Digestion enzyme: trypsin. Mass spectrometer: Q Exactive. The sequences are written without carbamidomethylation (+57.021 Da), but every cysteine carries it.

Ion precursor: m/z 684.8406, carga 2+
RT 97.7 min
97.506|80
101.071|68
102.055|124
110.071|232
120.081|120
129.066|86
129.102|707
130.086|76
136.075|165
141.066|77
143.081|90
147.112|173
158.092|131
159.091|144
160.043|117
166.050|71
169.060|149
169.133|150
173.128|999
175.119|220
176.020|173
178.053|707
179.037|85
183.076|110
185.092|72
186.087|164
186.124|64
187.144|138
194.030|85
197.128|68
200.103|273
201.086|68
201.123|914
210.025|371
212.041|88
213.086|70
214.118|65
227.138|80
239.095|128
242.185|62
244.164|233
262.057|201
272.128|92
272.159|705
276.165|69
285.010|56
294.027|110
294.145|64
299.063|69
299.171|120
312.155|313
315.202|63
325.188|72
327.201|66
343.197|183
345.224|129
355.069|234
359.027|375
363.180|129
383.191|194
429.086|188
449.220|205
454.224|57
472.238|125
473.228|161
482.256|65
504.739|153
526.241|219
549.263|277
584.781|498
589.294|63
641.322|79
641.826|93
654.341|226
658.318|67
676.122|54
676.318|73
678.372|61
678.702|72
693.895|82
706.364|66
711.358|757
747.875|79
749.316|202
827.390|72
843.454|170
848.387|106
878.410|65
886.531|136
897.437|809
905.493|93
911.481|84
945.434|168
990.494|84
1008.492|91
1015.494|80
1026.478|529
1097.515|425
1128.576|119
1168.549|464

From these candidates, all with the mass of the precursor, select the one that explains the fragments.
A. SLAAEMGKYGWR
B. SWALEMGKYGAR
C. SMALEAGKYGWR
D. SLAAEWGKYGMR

SLAAEWGKYGMR, labeled D.

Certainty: 0.99
Explained peaks:
ion	m/z
E immonium	102.055
Y immonium	136.075
AA internal	143.081
y1-NH3	158.092
W immonium	159.091
a2	173.128
y1	175.119
AE-H2O internal	183.076
GK internal	186.124
AE internal	201.086
b2	201.123
a3	244.164
b3	272.159
a4	315.202
b4-H2O	325.188
b4	343.197
y3	363.180
y7++	449.220
b5-H2O	454.224
b5	472.238
y8-H2O++	504.739
y4	526.241
y9++	549.263
y10++	584.781
y11++	641.322
y11++ isotope	641.826
y5	654.341
b6	658.318
precursor-NH3++	676.318
y6	711.358
y7	897.437
y8	1026.478
y9	1097.515
y10	1168.549
Likely also present: NALVSHLDGTTPVCEDIGR [z=3] - b2 186.087, b3 299.171, y3 345.224, y5 589.294, y7 848.387